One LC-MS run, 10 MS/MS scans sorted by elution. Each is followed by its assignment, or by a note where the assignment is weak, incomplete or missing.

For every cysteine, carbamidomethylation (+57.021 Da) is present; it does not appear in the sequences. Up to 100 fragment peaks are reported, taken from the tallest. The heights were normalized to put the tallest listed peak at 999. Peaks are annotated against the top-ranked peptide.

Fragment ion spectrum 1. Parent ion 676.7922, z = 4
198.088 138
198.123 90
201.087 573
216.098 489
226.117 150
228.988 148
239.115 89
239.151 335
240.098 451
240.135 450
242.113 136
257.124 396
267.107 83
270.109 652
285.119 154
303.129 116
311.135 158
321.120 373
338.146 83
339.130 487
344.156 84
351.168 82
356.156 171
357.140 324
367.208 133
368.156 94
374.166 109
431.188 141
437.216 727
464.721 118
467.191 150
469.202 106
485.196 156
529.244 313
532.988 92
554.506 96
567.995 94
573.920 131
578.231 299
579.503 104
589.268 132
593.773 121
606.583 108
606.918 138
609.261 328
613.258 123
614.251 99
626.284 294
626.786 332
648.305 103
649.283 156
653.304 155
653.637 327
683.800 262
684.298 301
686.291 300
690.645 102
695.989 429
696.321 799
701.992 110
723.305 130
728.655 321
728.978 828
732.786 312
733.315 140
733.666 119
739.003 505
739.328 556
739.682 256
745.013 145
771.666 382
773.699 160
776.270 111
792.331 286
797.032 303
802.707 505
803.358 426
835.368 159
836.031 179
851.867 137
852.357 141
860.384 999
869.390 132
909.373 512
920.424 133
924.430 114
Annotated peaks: 201.087: b2, 270.109: b3-H2O, 285.119: internal SSQ-H2O, 303.129: internal SSQ, 344.156: internal SQQ, 357.140: b4-H2O, 374.166: internal ASSQ, 431.188: internal SSQQ, 437.216: y3, 469.202: internal PQQN[+0.9840], 485.196: b5-H2O, 529.244: y9-H3PO4++, 578.231: y9++, 606.583: y15+++, 606.918: y15+++ isotope, 609.261: y5, 613.258: b6-H2O, 614.251: b6-NH3, 626.284: y11-H3PO4++, 626.786: y11-H3PO4++ isotope, 649.283: y16+++, 683.800: y12-H3PO4++, 684.298: y12-H3PO4++ isotope, 732.786: y12++, 776.270: y6, 792.331: y7-H3PO4, 835.368: y21+++, 860.384: y15-H3PO4++, 909.373: y15++, 920.424: y8-H3PO4, 924.430: y16-H3PO4++
Peptide: EASSQQQKPQQN[+0.9840]GHHKNS[+79.9663]GDFDR - probable
Molecular formula: C106H163N38O44P; Theoretical neutral mass: 2703.1423 Da; Taxon: Caenorhabditis elegans

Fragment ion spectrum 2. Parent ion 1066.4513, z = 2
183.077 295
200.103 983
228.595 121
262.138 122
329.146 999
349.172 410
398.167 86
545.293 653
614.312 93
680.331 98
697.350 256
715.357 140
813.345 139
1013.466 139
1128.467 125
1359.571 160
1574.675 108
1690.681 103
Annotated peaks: 183.077: b2-NH3, 200.103: b2, 262.138: y2, 329.146: b3, 349.172: y3, 545.293: y5, 614.312: y6-H3PO4, 715.357: y7-H3PO4, 813.345: y7
Peptide: AQELSDESGSNSITS[+79.9663]PVSDK as its M+1 isotope - uncertain or AQELSDESGSN[+0.9840]SIT[+79.9663]SPVSDK - uncertain
Taxon: Caenorhabditis elegans

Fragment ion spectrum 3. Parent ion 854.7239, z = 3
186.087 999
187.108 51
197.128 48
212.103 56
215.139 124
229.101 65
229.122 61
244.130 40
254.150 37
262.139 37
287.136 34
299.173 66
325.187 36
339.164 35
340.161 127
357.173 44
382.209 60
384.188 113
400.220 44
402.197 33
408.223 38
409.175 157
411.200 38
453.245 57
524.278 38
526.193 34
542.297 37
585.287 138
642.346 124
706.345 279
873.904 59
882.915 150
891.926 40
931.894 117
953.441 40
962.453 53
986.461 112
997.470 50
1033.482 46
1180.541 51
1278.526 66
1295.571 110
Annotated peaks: 186.087: b2, 197.128: internal IT-H2O, 212.103: internal GPG, 215.139: internal IT, 244.130: y2-H2O, 262.139: y2, 299.173: b3, 382.209: b4-H2O, 400.220: b4, 409.175: y3, 453.245: b5-H2O, 524.278: b6-H2O, 542.297: b6, 585.287: internal PTGTLN[+0.9840], 642.346: y6-CH4SO, 706.345: y6, 882.915: y18-H3PO4++, 931.894: y18++, 986.461: y10-H3PO4, 997.470: y21-H3PO4++, 1180.541: y12-H3PO4, 1278.526: y12, 1295.571: y13-H3PO4
Peptide: GQITAAGTPTGTLN[+0.9840]GHGPGS[+79.9663]PSIM[+15.9949]DK - probable
Molecular formula: C103H169N30O42PS; Theoretical neutral mass: 2561.1469 Da; Taxon: Caenorhabditis elegans

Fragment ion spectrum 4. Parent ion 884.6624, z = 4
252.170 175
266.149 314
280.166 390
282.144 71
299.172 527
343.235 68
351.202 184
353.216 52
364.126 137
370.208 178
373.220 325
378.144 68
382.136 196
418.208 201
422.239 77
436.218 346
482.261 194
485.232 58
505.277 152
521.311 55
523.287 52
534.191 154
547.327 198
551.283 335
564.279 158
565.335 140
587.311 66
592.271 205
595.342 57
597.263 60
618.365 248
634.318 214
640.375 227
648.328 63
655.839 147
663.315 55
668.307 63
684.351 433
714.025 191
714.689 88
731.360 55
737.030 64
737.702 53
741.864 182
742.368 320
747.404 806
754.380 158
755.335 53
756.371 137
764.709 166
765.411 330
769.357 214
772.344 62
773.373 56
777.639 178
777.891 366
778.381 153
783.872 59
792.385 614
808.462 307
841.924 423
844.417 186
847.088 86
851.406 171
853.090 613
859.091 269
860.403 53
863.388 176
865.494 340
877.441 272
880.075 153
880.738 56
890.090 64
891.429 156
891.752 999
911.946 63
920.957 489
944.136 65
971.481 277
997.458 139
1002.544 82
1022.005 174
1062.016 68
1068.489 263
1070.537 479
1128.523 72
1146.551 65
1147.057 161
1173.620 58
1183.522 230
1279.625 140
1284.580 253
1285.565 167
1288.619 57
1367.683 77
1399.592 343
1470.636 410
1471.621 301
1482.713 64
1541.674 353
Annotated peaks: 266.149: internal PPA, 353.216: internal PIAA, 364.126: b3-H2O, 373.220: y3, 382.136: b3, 482.261: internal PIAAE, 564.279: a5, 565.335: b6-H3PO4, 587.311: y12++, 592.271: b5, 640.375: y6, 655.839: y13++, 663.315: b6, 684.351: y14++, 714.025: y22+++, 741.864: y15++, 742.368: y15++ isotope, 765.411: b8-H3PO4, 783.872: y16-NH3++, 792.385: y16++, 808.462: y8, 841.924: y17++, 863.388: b8, 865.494: y9, 877.441: y18++, 891.752: y27+++, 911.946: y19-H2O++, 920.957: y19++, 971.481: y20++, 1002.544: y10, 1022.005: y21++, 1062.016: y22-NH3++, 1070.537: y22++, 1128.523: b11, 1173.620: y12, 1288.619: y26++, 1367.683: y14, 1482.713: y15
Peptide: IT[+79.9663]SPIAAEPPAT[+79.9663]SPTTSAVTN[+0.9840]GHGNHGPAPAVPTR - probable
Molecular formula: C145H233N43O56P2; Theoretical neutral mass: 3534.6182 Da; Taxon: Caenorhabditis elegans

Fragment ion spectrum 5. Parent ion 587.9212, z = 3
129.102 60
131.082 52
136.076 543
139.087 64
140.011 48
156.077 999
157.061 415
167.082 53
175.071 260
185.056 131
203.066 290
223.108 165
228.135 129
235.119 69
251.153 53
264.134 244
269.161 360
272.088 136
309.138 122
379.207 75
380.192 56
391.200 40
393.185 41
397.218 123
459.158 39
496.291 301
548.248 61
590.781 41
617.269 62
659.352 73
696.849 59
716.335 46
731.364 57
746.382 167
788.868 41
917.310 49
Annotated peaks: 136.076: imm(Y), 156.077: y1, 175.071: a2, 185.056: b2-H2O, 203.066: b2, 228.135: internal VQ, 235.119: internal PH, 251.153: y2-H2O, 269.161: y2, 272.088: b3-H3PO4, 379.207: y3-H2O, 380.192: y3-NH3, 391.200: internal YVQ, 397.218: y3, 459.158: b8++, 496.291: y4, 548.248: internal PPHTD, 590.781: y10-H2O++, 659.352: y5, 696.849: y12++, 731.364: y13-H3PO4++, 746.382: y6, 788.868: y14-H3PO4++, 917.310: b8
Peptide: SDS[+79.9663]PPHTDVSYVQLH - secure
Molecular formula: C73H109N20O29P; Theoretical neutral mass: 1760.7407 Da; Taxon: Caenorhabditis elegans

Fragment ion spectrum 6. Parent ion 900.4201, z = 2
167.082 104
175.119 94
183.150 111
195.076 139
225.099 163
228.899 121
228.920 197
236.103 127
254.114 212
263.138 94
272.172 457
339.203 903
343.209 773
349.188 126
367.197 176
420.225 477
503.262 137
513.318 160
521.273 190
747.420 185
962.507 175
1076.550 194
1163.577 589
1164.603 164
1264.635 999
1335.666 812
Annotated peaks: 175.119: y1, 254.114: b3-H3PO4, 272.172: y2, 339.203: internal GIAP, 343.209: y3, 367.197: b4-H3PO4, 513.318: y5, 747.420: y7, 962.507: y9, 1076.550: y10, 1163.577: y11, 1264.635: y12, 1335.666: y13
Peptide: SS[+79.9663]PIATSNSQSFGIAPR - probable or S[+79.9663]SPIATSNSQSFGIAPR - outside chance
The doubt is over which residue is modified.
Molecular formula: C73H119N22O29P; Theoretical neutral mass: 1798.8251 Da; Taxon: Caenorhabditis elegans

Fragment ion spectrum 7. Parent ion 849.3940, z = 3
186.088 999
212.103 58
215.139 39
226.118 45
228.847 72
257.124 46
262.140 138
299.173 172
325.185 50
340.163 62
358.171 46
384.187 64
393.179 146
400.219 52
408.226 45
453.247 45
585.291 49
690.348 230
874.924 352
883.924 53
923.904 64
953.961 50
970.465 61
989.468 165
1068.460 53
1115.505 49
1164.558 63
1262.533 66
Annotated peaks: 186.088: b2, 212.103: internal GPG, 215.139: internal IT, 262.140: y2, 299.173: b3, 393.179: y3, 400.219: b4, 453.247: b5-H2O, 585.291: internal PTGTLN[+0.9840], 690.348: y6, 874.924: y18-H3PO4++, 923.904: y18++, 953.961: y20-H3PO4++, 970.465: y10-H3PO4, 989.468: y21-H3PO4++, 1068.460: y10, 1115.505: y23-H2O++, 1164.558: y12-H3PO4, 1262.533: y12
Peptide: GQITAAGTPTGTLN[+0.9840]GHGPGS[+79.9663]PSIMDK - probable
Molecular formula: C103H169N30O41PS; Theoretical neutral mass: 2545.1520 Da; Taxon: Caenorhabditis elegans

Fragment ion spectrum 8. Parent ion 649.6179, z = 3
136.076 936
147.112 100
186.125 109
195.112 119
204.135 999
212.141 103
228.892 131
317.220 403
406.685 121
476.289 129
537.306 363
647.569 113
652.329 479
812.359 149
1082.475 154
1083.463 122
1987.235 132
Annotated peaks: 136.076: imm(Y), 147.112: y1, 186.125: y2-H2O, 204.135: y2, 317.220: y3, 406.685: y7++, 476.289: b4, 537.306: y5, 652.329: y6, 812.359: y7, 1082.475: y11-H2O
Peptide: KFSIQY[+79.9663]GSGSCN[+0.9840]GYLGK - probable
Molecular formula: C82H124N21O30PS; Theoretical neutral mass: 1945.8281 Da; Taxon: Caenorhabditis elegans

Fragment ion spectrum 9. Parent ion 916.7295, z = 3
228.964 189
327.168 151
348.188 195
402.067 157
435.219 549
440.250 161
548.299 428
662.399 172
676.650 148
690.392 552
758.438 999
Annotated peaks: 327.168: b3, 348.188: y4, 435.219: y5, 440.250: b4, 548.299: y6, 662.399: a6, 690.392: b6, 758.438: y8
Peptide: PTQLLHPTGDDES[+79.9663]DCDEPLLSGSGK - uncertain or PTQLLHPT[+79.9663]GDDESDCDEPLLSGSGK - uncertain
The doubt is over which residue is modified.
Taxon: Caenorhabditis elegans

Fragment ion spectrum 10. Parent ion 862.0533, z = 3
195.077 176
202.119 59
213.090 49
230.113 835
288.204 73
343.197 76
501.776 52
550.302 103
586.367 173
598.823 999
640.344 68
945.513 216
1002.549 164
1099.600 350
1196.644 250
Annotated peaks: 202.119: a2, 213.090: b2-NH3, 230.113: b2, 288.204: y2, 343.197: b3, 501.776: y9++, 550.302: y10++, 586.367: y5, 598.823: y11++, 640.344: y12-H3PO4++, 945.513: y8, 1002.549: y9, 1099.600: y10, 1196.644: y11
Peptide: TQIEDDSETSTT[+79.9663]PPGPFDANLLR - uncertain or TQIEDDSETS[+79.9663]TTPPGPFDANLLR - outside chance or TQIEDDS[+79.9663]ETSTTPPGPFDANLLR - outside chance or TQIEDDSET[+79.9663]STTPPGPFDANLLR - outside chance
The doubt is over which residue is modified.

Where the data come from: Derived from Caenorhabditis elegans. The study asks how C. elegans encodes a learned salt concentration, and seeks neuronal targets of the kinase PKC-1. Neuron-specific proteins were biotinylated by pan-neuronal TurboID and enriched with streptavidin. Total and phosphopeptide profiles were then compared between pkc-1 loss-of-function mutants and worms expressing gain-of-function pkc-1 pan-neuronally, in triplicate. Sample details: material: whole animals, neuronal proteins labelled by TurboID; genotype: pan-neuronal pkc-1(A160E) gain of function; pan-neuronal TurboID; time: young adult; extract: streptavidin-enriched proteins, phosphopeptides. The digestion used trypsin. Which instrument and fragmentation? Q Exactive HF and HCD.